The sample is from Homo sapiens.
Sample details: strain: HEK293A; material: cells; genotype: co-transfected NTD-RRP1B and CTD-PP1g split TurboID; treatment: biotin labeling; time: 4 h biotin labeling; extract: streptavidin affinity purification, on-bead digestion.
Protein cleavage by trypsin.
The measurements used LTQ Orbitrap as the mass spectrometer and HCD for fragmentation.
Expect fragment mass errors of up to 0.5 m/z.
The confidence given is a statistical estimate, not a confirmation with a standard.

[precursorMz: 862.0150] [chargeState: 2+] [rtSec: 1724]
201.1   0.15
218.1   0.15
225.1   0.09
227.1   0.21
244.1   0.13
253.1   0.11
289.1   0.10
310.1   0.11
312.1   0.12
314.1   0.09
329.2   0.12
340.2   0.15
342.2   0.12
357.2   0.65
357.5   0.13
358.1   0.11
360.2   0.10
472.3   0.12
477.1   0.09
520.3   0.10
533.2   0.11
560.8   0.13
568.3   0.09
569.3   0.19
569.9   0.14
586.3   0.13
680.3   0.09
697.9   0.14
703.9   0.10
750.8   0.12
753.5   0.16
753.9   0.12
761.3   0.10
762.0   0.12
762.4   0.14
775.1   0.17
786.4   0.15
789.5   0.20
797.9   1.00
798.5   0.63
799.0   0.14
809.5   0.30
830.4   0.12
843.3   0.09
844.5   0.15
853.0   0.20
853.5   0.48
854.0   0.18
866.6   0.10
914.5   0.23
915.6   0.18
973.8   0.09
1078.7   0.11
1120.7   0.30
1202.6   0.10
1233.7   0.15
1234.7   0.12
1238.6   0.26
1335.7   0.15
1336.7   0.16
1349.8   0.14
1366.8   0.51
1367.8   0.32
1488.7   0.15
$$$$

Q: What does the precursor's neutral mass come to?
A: It comes to 1722.015 Da, via (m/z − 1.00728) × 2.

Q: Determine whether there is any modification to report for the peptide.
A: No, none to report.

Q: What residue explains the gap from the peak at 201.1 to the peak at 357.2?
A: The interval measures 156.1 and matches arginine (R), residue mass 156.1.

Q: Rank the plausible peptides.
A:
1. SIRPLLEGRDLLAAAK (confidence 0.99)

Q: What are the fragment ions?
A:
- b2, 201.1
- y2, 218.1
- y3, 289.1
- a3, 329.2
- b3-NH3, 340.2
- y4-H2O, 342.2
- b3, 357.2
- y4, 360.2
- y6-H2O, 568.3
- y6-NH3 or b10++, 569.3
- y6, 586.3
- b6, 680.3
- y14++, 762.0
- b7, 809.5
- parent-H2O++, 853.0
- b8, 866.6
- y9, 914.5
- b10-NH3, 1120.7
- b11-NH3, 1233.7
- b11-NH3 iso1, 1234.7
- y13-NH3, 1349.8
- y13, 1366.8
- y13 iso1, 1367.8

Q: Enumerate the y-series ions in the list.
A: y2, y3, y4, y6, y9, y13 and y14.

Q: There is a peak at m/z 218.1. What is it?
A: m/z 218.1 represents y2, namely the last 2 residues (AK), charge 1+.